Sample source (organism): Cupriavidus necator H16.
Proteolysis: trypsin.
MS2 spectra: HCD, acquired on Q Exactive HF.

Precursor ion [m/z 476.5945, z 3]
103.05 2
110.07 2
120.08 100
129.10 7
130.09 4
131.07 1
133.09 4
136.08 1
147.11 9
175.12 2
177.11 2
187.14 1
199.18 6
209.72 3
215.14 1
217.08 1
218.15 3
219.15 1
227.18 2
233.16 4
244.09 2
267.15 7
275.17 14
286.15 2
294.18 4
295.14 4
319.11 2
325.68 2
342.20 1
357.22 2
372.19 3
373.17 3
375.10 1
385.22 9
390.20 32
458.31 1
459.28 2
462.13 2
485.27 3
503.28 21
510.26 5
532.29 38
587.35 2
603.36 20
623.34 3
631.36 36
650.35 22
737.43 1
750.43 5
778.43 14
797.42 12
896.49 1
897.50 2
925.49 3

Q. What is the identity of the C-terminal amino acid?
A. K = lysine.

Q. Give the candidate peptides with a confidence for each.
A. REVFVFFIN[Deamidated]GAK (prob. 99%)

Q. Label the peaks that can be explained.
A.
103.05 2 none
110.07 2 none
120.08 100 immonium F
129.10 7 y1-H2O
130.09 4 y1-NH3
131.07 1 none
133.09 4 none
136.08 1 none
147.11 9 y1
175.12 2 none
177.11 2 none
187.14 1 none
199.18 6 none
209.72 3 none
215.14 1 none
217.08 1 none
218.15 3 y2
219.15 1 none
227.18 2 none
233.16 4 none
244.09 2 internal-N[Deamidated]GA
267.15 7 internal-FF-CO
275.17 14 y3
286.15 2 b2
294.18 4 none
295.14 4 internal-FF
319.11 2 none
325.68 2 y6^2
342.20 1 none
357.22 2 a3
372.19 3 y4-H2O
373.17 3 y4-NH3
375.10 1 none
385.22 9 b3
390.20 32 y4
458.31 1 none
459.28 2 none
462.13 2 none
485.27 3 none
503.28 21 y5
510.26 5 none
532.29 38 b4
587.35 2 none
603.36 20 a5
623.34 3 none
631.36 36 b5
650.35 22 y6
737.43 1 none
750.43 5 a6
778.43 14 b6
797.42 12 y7
896.49 1 y8
897.50 2 a7
925.49 3 b7

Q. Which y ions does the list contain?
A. y1, y2, y3, y4, y5, y6, y7 and y8.